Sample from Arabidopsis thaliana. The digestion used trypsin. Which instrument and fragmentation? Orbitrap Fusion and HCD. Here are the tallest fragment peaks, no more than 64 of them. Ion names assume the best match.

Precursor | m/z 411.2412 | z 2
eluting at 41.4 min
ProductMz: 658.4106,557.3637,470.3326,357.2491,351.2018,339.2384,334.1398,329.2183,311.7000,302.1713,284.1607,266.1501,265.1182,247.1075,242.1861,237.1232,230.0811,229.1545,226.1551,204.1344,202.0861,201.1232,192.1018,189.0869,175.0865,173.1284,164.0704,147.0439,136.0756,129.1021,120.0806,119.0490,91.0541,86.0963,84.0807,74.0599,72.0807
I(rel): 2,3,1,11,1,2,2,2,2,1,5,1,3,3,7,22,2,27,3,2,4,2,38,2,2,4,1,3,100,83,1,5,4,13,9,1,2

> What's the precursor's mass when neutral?
A neutral mass of 820.468 Da follows from (m/z − 1.00728) × 2.

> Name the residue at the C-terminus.
Leucine or isoleucine [L/I].

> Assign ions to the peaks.
mz,ion
229.1545,y2
357.2491,y3
470.3326,y4
557.3637,y5
658.4106,y6
265.1182,b2
339.2384,y3-18
247.1075,b2-18
334.1398,b3-18
237.1232,a2
173.1284,SI-28 internal
189.0869,TS internal
201.1232,SI internal
226.1551,KP internal
242.1861,IK internal
284.1607,TSI-18 internal
302.1713,TSI internal
329.2183,SIK internal
74.0599,imm(T)
84.0807,imm(K-17)
86.0963,imm(L/I)
136.0756,imm(Y)

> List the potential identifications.
YTSIKPL - 0.99

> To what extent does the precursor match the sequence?
That is an error of -2.0 ppm, since the calculated m/z is 411.2420.

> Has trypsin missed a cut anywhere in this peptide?
It has none.